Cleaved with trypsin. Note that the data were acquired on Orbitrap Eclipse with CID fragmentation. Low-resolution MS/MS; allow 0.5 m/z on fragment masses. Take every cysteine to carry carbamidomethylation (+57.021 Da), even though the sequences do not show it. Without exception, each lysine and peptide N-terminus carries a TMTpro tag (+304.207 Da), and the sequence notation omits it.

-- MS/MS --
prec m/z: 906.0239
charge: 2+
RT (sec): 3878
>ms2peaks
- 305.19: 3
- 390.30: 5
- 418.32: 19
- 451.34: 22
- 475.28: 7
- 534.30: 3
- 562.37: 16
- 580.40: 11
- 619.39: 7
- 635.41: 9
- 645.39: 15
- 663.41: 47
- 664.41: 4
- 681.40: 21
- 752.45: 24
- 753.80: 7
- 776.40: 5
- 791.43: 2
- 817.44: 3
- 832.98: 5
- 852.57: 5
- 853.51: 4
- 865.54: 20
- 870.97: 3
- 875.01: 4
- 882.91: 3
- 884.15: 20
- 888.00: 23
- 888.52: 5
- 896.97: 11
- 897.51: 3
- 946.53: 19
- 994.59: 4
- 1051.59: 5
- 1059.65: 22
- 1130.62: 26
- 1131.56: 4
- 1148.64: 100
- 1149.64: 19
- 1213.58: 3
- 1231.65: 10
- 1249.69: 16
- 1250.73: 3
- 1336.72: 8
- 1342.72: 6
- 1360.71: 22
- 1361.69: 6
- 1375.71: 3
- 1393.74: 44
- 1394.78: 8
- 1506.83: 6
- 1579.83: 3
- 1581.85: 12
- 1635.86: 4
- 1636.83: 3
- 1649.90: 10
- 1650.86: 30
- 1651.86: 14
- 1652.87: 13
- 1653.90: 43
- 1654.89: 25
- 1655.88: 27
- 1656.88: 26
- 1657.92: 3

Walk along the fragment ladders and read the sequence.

Charge 2+ and m/z 906.0239 put the neutral mass of the precursor at 1810.033 Da.

y ions in order from the C-terminus, measured from water plus a proton (19.018):
y1 451.34: +432.32 = K(+304.21)
y2 580.40: +129.06 = E
y3 681.40: +101.00 = T
y4 752.45: +71.05 = A
y5 865.54: +113.09 = L/I
y6 994.59: +129.05 = E
y7 1051.59: +57.00 = G
y8 1148.64: +97.05 = P
y9 1249.69: +101.05 = T
y10 1336.72: +87.03 = S
y11 1393.74: +57.02 = G
From the last y ion to the intact peptide (MH+): 417.30 = L/I with the terminal +304.21

Start at 1.007 (a proton) and follow the b series from the N-terminus:
b1 418.32: +417.31 = L/I with the terminal +304.21
b2 475.28: +56.96 = G
b3 562.37: +87.09 = S
b4 663.41: +101.04 = T
b6 817.44: +154.03 = perhaps G + P (order unknown)
b7 946.53: +129.09 = E
b8 1059.65: +113.12 = L/I
b9 1130.62: +70.97 = A
b10 1231.65: +101.03 = T
b11 1360.71: +129.06 = E
Gap from the last b ion to MH+ - H2O: 432.32 = K(+304.21)

Matched peptide: LGSTPGEIATEK. Calculated mass: 1810.033 Da. The mass differences alone cannot distinguish L from I.

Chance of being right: 0.99
Annotated peaks:
- y8, 1148.64
- b4, 663.41
- y11, 1393.74
- b9, 1130.62
- y4, 752.45
- b8, 1059.65
- b11, 1360.71
- y1, 451.34
- y3, 681.40
- y5, 865.54
- b7, 946.53
- b1, 418.32
- y8 isotope, 1149.64
- y9, 1249.69
- b3, 562.37
- b4-H2O, 645.39
- precursor-H2O^2+, 896.97
- y2, 580.40
- b10, 1231.65
- a4, 635.41
- y10, 1336.72
- y11 isotope, 1394.78
- b2, 475.28
- b11 isotope, 1361.69
- b11-H2O, 1342.72
- y7, 1051.59
- a1, 390.30
- y6, 994.59
- b10-H2O, 1213.58
- a3, 534.30
- y11-H2O, 1375.71
- y9 isotope, 1250.73
- b6, 817.44